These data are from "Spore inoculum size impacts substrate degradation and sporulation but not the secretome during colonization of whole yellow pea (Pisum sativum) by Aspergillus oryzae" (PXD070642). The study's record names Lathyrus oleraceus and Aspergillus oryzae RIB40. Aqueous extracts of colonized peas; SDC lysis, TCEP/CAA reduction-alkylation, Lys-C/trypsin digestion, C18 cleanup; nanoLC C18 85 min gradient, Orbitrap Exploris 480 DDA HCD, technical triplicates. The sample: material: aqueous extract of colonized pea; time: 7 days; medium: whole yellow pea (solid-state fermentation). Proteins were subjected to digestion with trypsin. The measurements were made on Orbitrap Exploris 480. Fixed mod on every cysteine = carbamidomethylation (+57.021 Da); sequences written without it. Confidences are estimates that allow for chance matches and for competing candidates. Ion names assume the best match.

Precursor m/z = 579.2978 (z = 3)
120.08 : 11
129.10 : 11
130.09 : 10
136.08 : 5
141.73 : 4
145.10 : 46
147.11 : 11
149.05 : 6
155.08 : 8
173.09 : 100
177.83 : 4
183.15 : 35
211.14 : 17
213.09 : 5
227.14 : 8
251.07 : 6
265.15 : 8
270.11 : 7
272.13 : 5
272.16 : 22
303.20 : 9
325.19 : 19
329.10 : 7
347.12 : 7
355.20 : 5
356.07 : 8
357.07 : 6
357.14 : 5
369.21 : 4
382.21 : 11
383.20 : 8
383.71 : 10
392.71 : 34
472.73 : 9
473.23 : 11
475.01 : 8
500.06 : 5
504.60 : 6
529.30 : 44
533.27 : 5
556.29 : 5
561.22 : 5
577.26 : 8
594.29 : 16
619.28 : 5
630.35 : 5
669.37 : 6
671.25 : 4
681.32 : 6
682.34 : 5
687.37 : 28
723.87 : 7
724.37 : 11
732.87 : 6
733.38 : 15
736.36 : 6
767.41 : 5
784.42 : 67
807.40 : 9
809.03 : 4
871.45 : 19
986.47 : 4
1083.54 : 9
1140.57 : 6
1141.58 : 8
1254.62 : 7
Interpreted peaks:
129.10 → y1-18
130.09 → y1-17
145.10 → a2
147.11 → y1
155.08 → b2-18
173.09 → b2
183.15 → internal PI-28
211.14 → internal PI
213.09 → internal PD
265.15 → y5(2+)
270.11 → internal GPD
272.16 → b3
303.20 → y3
325.19 → internal PIN
357.14 → internal GPDS
369.21 → b4
382.21 → internal PING
383.20 → internal PEGV
383.71 → y8-18(2+)
392.71 → y8(2+)
529.30 → y5
533.27 → y11-18(2+)
594.29 → internal PINGPD
619.28 → y13-17(2+)
630.35 → y6
669.37 → y7-18
687.37 → y7
723.87 → y15-18(2+)
724.37 → y15-17(2+)
732.87 → y15(2+)
733.38 → b8-17
784.42 → y8
871.45 → y9
986.47 → y10
1083.54 → y11
1140.57 → y12
1254.62 → y13
First choice: TAVPINGPDSPGTPEGVK
Match probability: 0.99
Competing matches: n/a
Mods: none | Molecular formula: C75H122N20O27 | Mass error: -4.2 ppm | Bonds covered: 14 of 17 | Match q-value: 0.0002 | From protein: Dipeptidyl-peptidase 5 (AO090011000795-A, Q9Y8E3) | Position in protein: 274-291 | Measured neutral mass: 1734.872 Da